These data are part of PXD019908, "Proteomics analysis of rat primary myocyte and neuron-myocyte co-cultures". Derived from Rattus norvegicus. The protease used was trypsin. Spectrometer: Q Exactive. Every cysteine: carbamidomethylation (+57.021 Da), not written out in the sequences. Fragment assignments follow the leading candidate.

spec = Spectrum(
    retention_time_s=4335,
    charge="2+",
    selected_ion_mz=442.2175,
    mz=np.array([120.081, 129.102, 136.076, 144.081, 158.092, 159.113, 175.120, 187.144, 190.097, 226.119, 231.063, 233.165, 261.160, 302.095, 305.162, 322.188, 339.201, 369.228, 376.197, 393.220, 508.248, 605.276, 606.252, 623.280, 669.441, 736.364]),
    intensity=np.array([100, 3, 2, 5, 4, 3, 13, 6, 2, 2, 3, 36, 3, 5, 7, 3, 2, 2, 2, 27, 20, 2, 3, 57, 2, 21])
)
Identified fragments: 175.12 -> y1 +R, 322.19 -> y2 +F, 393.22 -> y3 +A, 508.25 -> y4 +D, 623.28 -> y5 +D, 736.36 -> y6 +L, 261.16 -> b2 +FL, 158.09 -> y1-NH3, 305.16 -> y2-NH3, 376.20 -> y3-NH3, 605.28 -> y5-H2O, 606.25 -> y5-NH3, 233.17 -> a2, 231.06 -> DD internal, 120.08 -> imm. F
First choice: FLDDAFR
Confidence: 99%
Other contenders: none
PTMs: none; Formula: C41H58N10O12; Theoretical neutral mass: 882.4236 Da; Precursor error: -3.5 ppm; Share of listed intensity explained: 90%; Measured neutral mass: 882.420 Da